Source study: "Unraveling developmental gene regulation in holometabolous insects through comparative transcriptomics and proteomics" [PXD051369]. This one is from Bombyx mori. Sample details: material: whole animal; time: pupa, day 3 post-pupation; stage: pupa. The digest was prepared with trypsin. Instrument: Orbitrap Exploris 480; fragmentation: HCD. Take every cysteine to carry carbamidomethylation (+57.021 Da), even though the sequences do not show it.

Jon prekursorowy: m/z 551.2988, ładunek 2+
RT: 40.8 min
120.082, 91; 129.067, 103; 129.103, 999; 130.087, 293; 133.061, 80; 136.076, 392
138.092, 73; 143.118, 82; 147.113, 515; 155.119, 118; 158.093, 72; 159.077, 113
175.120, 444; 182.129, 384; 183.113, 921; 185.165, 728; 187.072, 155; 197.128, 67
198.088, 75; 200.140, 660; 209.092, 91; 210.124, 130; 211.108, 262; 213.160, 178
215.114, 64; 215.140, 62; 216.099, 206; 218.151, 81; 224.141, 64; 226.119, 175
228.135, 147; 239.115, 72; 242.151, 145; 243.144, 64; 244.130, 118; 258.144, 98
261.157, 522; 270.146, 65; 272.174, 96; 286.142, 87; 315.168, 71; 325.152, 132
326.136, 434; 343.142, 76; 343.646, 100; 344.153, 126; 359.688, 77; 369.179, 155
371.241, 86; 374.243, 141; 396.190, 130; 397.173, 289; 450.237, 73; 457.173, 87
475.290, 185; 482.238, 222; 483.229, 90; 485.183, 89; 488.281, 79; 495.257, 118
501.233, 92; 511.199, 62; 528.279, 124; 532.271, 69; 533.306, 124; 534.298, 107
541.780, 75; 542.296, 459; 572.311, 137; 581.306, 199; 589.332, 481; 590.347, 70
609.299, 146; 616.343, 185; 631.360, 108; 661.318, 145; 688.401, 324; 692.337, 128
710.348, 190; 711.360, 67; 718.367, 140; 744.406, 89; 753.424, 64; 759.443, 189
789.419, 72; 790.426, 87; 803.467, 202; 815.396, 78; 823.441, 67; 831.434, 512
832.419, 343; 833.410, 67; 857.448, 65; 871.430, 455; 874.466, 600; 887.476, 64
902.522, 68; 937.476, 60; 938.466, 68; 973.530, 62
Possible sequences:
1. QVDAVNTLNK 99%
PTMs: none; Precursor error: +0.4 ppm; Explained intensity: 44%; Observed mass: 1100.583 Da
Marked peaks: y1-H2O (129.103) | a2 (200.140) | y8 (874.466) | y2 (261.157) | y1 (147.113) | y5 (589.332) | prec-H2O^2 (542.296) | b3-NH3 (326.136) | y6 (688.401) | y1-NH3 (130.087) | b4-NH3 (397.173) | b2-NH3 (211.108) | b7-H2O (710.348) | y7 (759.443) | y4 (475.290) | b2 (228.135) | b6-H2O (609.299) | y3 (374.243) | y5-NH3 (572.311) | b3-H2O (325.152) | b2-H2O (210.124) | b4-H2O (396.190) | b5-H2O (495.257) | y2-NH3 (244.130) | int. VDA (286.142) | a3 (315.168) | b9-NH3 (938.466) | b8-H2O (823.441) | y2-H2O (243.144) | y9 (973.530) | b9-H2O (937.476)